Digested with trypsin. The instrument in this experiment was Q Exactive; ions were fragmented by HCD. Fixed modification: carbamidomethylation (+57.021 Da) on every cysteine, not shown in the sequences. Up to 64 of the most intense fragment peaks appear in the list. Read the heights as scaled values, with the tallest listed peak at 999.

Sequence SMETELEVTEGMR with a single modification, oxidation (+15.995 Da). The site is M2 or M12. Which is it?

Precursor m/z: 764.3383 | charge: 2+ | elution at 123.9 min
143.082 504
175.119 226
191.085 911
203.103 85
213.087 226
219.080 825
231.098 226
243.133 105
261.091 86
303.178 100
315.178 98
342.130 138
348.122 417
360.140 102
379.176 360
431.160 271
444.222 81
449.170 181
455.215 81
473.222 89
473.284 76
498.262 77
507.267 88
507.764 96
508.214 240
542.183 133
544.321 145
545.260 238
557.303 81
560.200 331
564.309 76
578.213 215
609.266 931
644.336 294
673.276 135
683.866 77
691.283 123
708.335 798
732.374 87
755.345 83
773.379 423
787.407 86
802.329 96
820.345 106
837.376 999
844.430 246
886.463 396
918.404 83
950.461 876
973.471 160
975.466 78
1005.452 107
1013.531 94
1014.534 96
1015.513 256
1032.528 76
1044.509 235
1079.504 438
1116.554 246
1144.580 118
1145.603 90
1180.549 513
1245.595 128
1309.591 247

Evidence: y5 at 609.266, y7 at 837.376 and y8 at 950.461. Fits M12. Does not fit M2. site: M12 | peptide: SMETELEVTEGM[+15.9949]R.

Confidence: confident, 99%
Ions assigned: [(175.119, "y1"), (379.176, "y3"), (508.214, "y4"), (609.266, "y5"), (708.335, "y6"), (837.376, "y7"), (950.461, "y8"), (1079.504, "y9"), (1180.549, "y10"), (1309.591, "y11"), (219.080, "b2"), (348.122, "b3"), (449.170, "b4"), (578.213, "b5"), (820.345, "b7"), (315.178, "y3-CH4SO"), (444.222, "y4-CH4SO"), (644.336, "y6-CH4SO"), (773.379, "y7-CH4SO"), (886.463, "y8-CH4SO"), (1116.554, "y10-CH4SO"), (1245.595, "y11-CH4SO"), (431.160, "b4-H2O"), (560.200, "b5-H2O"), (802.329, "b7-H2O"), (191.085, "a2"), (203.103, "internal ET-CO"), (213.087, "internal ET-H2O"), (231.098, "internal ET"), (243.133, "internal EL"), (261.091, "internal ME"), (342.130, "internal ETE-H2O"), (360.140, "internal ETE"), (473.222, "internal ETEL")]